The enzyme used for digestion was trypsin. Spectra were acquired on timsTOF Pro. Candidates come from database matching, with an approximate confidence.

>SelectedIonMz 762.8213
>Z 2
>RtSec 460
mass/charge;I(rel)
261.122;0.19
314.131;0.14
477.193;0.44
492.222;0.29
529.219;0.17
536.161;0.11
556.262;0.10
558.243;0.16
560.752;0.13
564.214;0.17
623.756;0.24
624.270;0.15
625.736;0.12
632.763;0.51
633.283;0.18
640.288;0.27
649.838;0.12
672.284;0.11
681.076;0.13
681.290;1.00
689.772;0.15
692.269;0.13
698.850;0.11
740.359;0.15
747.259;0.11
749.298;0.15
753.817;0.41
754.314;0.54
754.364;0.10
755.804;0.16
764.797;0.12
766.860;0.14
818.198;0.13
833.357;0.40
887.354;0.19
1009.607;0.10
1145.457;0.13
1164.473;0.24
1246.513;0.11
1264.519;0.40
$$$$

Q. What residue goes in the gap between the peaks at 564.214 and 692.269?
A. The spacing comes out at 128.055. That corresponds to glutamine (Q), residue mass 128.059.

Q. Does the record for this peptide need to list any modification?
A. Yes, carbamidomethylation on C10.

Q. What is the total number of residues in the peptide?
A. A total of 13 residues.

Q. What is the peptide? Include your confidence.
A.
#1 YPTDSQGHFC[Carbamidomethyl]GQK 99%

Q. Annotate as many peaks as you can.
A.
- 492.222: y4
- 833.357: y7
- 1264.519: y11
- 632.763: y11(2+)
- 681.290: y12(2+)
- 261.122: b2
- 477.193: b4
- 564.214: b5
- 692.269: b6
- 749.298: b7
- 625.736: b11(2+)
- 689.772: b12(2+)
- 1145.457: y10-H2O
- 1246.513: y11-H2O
- 623.756: y11-H2O(2+)
- 672.284: y12-H2O(2+)
- 753.817: p-H2O(2+)
- 754.314: p-NH3(2+)
- 314.131: int(PTD)
- 529.219: int(PTDSQ)